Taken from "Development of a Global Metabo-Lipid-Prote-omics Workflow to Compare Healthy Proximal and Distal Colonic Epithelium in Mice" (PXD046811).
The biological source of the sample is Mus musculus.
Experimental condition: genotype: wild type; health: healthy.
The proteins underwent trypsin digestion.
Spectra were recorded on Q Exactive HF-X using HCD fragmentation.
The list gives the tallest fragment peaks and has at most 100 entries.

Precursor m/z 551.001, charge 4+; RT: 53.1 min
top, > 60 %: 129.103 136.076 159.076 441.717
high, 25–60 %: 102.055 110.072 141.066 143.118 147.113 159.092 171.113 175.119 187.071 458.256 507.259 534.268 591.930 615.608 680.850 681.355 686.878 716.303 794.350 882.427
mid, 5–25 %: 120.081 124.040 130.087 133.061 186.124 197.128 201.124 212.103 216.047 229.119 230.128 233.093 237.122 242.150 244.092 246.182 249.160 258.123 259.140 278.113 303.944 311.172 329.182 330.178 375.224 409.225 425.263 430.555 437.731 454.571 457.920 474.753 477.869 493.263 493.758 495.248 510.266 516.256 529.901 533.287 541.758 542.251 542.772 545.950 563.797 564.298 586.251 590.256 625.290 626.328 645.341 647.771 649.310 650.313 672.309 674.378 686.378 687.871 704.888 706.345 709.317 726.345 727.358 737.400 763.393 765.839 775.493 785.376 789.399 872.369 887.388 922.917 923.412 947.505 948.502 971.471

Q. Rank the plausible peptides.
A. GEGLAWGVHDC(cam)HPC(cam)AEHLR (0.99)

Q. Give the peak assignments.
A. 102.055 imm E | 110.072 imm H | 159.076 a2 | 159.092 imm W | 175.119 y1 | 187.071 b2 | 242.150 int GLA | 244.092 b3 | 425.263 y3 | 441.717 y7++ | 477.869 y11+++ | 529.901 y13+++ | 590.256 y9++ | 591.930 y14+++ | 615.608 y15+++ | 647.771 y10++ | 672.309 y17+++ | 716.303 y11++ | 765.839 y12++ | 785.376 y6 | 794.350 y13++ | 882.427 y7 | 887.388 y14++ | 922.917 y15++ | 923.412 y15++ isotope

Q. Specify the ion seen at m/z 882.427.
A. The signal at m/z 882.427 corresponds to y7, namely the last 7 residues (PCAEHLR), charge 1+.

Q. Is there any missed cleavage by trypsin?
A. No missed sites.

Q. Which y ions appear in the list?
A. y1, y3, y6, y7, y9, y10, y11, y12, y13, y14, y15 and y17.